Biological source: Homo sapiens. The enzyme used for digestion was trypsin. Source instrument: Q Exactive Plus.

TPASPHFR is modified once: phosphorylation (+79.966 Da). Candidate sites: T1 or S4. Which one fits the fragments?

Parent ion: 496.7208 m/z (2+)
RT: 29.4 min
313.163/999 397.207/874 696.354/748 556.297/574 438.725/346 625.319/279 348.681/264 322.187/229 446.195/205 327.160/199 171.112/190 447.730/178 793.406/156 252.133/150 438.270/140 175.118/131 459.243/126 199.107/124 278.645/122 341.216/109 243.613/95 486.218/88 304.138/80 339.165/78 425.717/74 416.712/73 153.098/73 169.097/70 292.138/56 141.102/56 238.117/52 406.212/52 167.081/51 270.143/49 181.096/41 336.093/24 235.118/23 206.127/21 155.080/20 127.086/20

The modification is on S4: TPAS[Phospho]PHFR. Checked against b2 at 199.107 and y7²⁺ at 446.195: S4 fits, no fit for T1.

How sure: very strong
Marked peaks: [(141.10, "internal-PA-CO"), (169.10, "internal-PA"), (171.11, "a2"), (175.12, "y1"), (181.10, "b2-H2O"), (199.11, "b2"), (235.12, "internal-PH"), (252.13, "b3-H2O"), (270.14, "b3"), (313.16, "y5-H3PO4²⁺"), (322.19, "y2"), (336.09, "internal-PAS[Phospho]"), (339.17, "b4-H3PO4"), (348.68, "y6-H3PO4²⁺"), (397.21, "y7-H3PO4²⁺"), (446.20, "y7²⁺"), (447.73, "p-H3PO4²⁺"), (459.24, "y3"), (556.30, "y4"), (625.32, "y5-H3PO4"), (696.35, "y6-H3PO4"), (793.41, "y7-H3PO4")]